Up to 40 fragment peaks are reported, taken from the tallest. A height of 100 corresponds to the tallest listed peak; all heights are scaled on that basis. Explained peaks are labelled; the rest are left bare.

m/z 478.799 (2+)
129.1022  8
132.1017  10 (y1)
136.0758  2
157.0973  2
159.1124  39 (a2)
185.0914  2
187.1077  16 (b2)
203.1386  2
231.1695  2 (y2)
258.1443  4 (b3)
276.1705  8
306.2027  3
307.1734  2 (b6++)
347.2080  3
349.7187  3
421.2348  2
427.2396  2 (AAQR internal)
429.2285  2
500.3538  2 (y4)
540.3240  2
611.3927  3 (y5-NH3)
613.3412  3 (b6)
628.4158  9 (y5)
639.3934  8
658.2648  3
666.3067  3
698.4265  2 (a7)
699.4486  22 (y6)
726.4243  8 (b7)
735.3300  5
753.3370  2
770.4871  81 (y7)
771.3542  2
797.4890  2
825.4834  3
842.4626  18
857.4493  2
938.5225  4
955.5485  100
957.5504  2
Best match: SVAAQRLVL (0.99)
Modified residues: none; Theoretical neutral mass: 955.5815 Da; Share of listed intensity explained: 51%; Bonds covered: 7 of 8; Protein: Regulator of G-protein signaling 14 (RGS14, O43566); Taxon: Homo sapiens

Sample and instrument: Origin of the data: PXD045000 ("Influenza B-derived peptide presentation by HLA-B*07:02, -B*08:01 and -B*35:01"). The sample was obtained from Homo sapiens. Sample details: strain: C1R.B*07:02; material: B-lymphoblastoid cells; genotype: transfected with HLA-B*07:02; treatment: uninfected; extract: HLA class I peptides immunopurified with W6/32 antibody; fraction: pool 9. Data were acquired on peptides that had not been treated with a protease. The mass spectrometer was Q Exactive.